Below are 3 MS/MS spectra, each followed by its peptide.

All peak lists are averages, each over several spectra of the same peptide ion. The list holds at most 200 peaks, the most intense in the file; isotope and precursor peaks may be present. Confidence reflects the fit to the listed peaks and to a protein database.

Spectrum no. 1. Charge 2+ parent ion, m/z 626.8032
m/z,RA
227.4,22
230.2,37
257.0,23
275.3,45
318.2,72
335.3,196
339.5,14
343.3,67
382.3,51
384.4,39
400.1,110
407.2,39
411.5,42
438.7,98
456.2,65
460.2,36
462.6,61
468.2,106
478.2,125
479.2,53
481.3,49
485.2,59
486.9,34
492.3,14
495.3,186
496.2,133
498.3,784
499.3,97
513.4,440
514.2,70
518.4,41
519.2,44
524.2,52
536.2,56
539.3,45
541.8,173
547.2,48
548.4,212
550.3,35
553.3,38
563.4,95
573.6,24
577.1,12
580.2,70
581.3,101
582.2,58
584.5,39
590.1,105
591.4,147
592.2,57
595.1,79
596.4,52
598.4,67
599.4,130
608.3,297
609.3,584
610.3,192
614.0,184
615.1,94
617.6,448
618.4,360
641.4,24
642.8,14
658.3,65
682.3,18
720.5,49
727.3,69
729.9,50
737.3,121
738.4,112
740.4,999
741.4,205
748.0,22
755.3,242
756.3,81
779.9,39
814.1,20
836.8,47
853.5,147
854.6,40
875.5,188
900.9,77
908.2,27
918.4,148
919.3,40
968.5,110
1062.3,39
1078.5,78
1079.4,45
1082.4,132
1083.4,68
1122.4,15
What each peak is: 335.3 = y2 +C(cam)R | 498.3 = y3 +Y | 740.4 = y5 +IE | 853.5 = y6 +L | 968.5 = y7 +D | 1082.4 = y8 +N | 541.8 = y8++ | 400.1 = b4 | 513.4 = b5 +L | 755.3 = b7 +IE | 918.4 = b8 +Y | 1078.5 = b9 +C(cam) | 318.2 = y2-NH3 | 481.3 = y3-NH3 | 382.3 = b4-H2O | 495.3 = b5-H2O | 608.3 = b6-H2O | 737.3 = b7-H2O | 609.3 = y4-H2O or b6-NH3 | 617.6 = parent-H2O++ | 499.3 = y3 isotope | 741.4 = y5 isotope | 756.3 = b7 isotope | 854.6 = y6 isotope | 919.3 = b8 isotope | 1079.4 = b9 isotope | 1083.4 = y8 isotope
Putative peptide: GINDLIEYC(cam)R
Estimated confidence: very strong
Modifications: carbamidomethylation on C9

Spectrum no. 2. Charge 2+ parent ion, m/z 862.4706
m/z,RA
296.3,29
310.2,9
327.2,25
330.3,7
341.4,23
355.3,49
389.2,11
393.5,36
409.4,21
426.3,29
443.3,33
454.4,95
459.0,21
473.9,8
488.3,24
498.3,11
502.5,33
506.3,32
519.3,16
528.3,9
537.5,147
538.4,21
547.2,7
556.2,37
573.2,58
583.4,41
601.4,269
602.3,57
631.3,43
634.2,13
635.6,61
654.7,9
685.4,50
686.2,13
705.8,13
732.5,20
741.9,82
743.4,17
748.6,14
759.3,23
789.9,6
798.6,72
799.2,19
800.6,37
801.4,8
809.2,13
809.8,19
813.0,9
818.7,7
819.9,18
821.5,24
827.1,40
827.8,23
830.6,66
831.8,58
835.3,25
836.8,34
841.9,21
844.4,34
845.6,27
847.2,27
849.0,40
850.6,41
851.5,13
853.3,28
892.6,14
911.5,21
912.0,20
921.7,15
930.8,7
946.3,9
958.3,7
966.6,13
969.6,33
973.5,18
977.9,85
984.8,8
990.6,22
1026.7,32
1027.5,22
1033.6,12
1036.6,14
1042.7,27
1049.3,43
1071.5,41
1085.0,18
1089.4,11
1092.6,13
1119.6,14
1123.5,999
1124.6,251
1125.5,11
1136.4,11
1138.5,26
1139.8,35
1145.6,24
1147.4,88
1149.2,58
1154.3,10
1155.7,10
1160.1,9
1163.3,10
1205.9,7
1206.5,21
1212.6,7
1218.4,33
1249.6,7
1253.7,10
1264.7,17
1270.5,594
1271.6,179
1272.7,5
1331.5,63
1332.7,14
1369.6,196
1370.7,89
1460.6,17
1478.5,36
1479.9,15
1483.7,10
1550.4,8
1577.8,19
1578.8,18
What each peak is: 506.3 = y4 | 911.5 = y7 +YLE | 1026.7 = y8 +D | 1123.5 = y9 +P | 1270.5 = y10 +M(ox) | 1369.6 = y11 +V | 685.4 = y11++ | 741.9 = y12++ +L | 798.6 = y13++ +L | 355.3 = b4 | 454.4 = b5 +V | 601.4 = b6 +M(ox) | 1218.4 = b11 | 1331.5 = b12 +L | 488.3 = y4-H2O | 583.4 = b6-H2O | 1071.5 = b10-H2O | 327.2 = a4 | 426.3 = a5 | 573.2 = a6 | 602.3 = b6 isotope | 1027.5 = y8 isotope | 1124.6 = y9 isotope | 1271.6 = y10 isotope | 1332.7 = b12 isotope | 1370.7 = y11 isotope
Putative peptide: GALLVM(ox)PDYLELFVK
Estimated confidence: very strong
Modifications: oxidation on M6

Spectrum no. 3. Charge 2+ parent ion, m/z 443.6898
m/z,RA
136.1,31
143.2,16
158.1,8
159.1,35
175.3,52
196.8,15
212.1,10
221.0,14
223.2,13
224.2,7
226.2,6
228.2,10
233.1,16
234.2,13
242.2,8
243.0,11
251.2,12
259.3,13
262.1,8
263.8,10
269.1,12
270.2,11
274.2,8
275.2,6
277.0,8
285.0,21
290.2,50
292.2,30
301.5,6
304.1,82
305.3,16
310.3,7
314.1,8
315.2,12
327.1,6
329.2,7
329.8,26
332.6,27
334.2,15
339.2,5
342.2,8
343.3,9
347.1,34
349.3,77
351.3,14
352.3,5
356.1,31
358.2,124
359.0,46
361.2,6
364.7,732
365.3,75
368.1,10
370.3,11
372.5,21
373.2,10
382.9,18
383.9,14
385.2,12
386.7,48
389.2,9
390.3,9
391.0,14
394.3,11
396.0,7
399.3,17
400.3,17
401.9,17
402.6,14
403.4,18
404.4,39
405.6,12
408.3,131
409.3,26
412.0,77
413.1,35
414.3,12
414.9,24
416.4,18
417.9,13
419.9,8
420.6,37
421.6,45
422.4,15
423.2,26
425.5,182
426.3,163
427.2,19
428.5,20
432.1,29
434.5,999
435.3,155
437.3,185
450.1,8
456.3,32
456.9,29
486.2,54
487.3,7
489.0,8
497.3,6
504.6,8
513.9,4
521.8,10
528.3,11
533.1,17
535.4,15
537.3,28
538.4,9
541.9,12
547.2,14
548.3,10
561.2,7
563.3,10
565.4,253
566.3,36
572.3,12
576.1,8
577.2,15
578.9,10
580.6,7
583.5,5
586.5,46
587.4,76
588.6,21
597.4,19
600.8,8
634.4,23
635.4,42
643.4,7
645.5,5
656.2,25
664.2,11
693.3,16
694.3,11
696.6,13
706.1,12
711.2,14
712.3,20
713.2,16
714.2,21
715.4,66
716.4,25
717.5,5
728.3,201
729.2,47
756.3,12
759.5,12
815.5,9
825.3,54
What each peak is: 175.3 = y1 +R | 290.2 = y2 +D | 437.3 = y3 +M(ox) | 565.4 = y4 +Q | 728.3 = y5 +Y | 364.7 = y5++ | 408.3 = y6++ +S | 159.1 = b2 +AS | 712.3 = b6 | 304.1 = b3-H2O | 434.5 = parent-H2O++ | 136.1 = imm. Y | 566.3 = y4 isotope | 729.2 = y5 isotope
Putative peptide: ASYQM(ox)DR
Estimated confidence: very strong
Modifications: oxidation on M5

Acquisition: Material from Schizosaccharomyces pombe was analysed. Tandem mass spectra were obtained by CID. Fragment tolerance: 0.5 m/z.